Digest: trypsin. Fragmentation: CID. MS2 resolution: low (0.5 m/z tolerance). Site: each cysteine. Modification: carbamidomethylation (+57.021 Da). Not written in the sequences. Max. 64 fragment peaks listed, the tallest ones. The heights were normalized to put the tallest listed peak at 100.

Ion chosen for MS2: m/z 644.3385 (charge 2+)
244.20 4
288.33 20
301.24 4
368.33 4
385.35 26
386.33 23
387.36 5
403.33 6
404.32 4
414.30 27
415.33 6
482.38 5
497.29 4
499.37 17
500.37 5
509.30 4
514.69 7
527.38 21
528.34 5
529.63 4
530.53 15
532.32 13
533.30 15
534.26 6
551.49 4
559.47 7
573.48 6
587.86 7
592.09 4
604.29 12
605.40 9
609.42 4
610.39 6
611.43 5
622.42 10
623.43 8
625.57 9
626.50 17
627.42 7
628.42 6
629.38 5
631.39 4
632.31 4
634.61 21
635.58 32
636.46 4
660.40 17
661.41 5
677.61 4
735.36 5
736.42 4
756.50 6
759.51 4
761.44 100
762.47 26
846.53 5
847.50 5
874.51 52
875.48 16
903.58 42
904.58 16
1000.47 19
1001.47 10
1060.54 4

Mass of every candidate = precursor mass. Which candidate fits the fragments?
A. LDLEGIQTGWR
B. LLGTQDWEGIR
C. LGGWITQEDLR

Choose C, LGGWITQEDLR. Matched b and y ions by option: 3 for A, 7 for B and 15 for C.

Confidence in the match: confident
Ions assigned: 288.33 -> y2; 403.33 -> y3; 532.32 -> y4; 660.40 -> y5; 761.44 -> y6; 874.51 -> y7; 1060.54 -> y8; 559.47 -> y9++; 587.86 -> y10++; 414.30 -> b4; 527.38 -> b5; 628.42 -> b6; 756.50 -> b7; 1000.47 -> b9; 385.35 -> y3-H2O; 509.30 -> b5-H2O; 610.39 -> b6-H2O; 499.37 -> a5; 635.58 -> p-H2O++; 415.33 -> b4 isotope; 528.34 -> b5 isotope; 661.41 -> y5 isotope; 762.47 -> y6 isotope; 875.48 -> y7 isotope; 1001.47 -> b9 isotope